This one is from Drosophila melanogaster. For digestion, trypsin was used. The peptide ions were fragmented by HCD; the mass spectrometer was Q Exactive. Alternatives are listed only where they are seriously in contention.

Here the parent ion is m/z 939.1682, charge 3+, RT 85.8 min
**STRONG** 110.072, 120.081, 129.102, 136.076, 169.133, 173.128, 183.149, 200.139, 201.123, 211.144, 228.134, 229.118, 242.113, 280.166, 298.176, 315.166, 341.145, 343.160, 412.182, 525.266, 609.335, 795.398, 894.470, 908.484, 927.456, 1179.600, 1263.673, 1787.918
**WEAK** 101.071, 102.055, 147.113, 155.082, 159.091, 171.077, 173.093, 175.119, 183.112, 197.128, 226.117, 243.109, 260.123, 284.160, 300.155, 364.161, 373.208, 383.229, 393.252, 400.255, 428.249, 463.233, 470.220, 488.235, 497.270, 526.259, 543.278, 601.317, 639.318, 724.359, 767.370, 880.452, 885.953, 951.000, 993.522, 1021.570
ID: SLNIDLSTALPGADAINQIIADPEHVK [very strong, 99%]
Mods: none | Molecular formula: C123H203N33O42 | Calculated monoisotopic mass: 2814.4763 Da | Share of listed intensity explained: 73% | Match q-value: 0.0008 | Observed mass: 2814.483 Da | Order taken from the database: S1-L2, L6-A9, P11-I16, N17-Q18, P23-V26
What each peak is:
147.113: y1
609.335: y5
724.359: y6
795.398: y7
908.484: y8
1021.570: y9
1263.673: y11
1787.918: y17
894.470: y17(2+)
951.000: y18(2+)
201.123: b2
315.166: b3
428.249: b4
543.278: b5
129.102: y1-H2O
885.953: y17-NH3(2+)
183.112: b2-H2O
525.266: b5-H2O
173.128: a2
400.255: a4
155.082: int(PG)
173.093: int(TA)
183.149: int(LP-CO)
200.139: int(LN-CO)
211.144: int(LP)
226.117: int(PGA)
228.134: int(LN)
229.118: int(ID)
242.113: int(STA-H2O)
243.109: int(NQ)
260.123: int(STA)
300.155: int(DAI)
341.145: int(PGAD)
343.160: int(NID)
364.161: int(PEH)
373.208: int(LSTA)
383.229: int(TALP)
412.182: int(PGADA)
463.233: int(PEHV)
101.071: imm. Q
102.055: imm. E
110.072: imm. H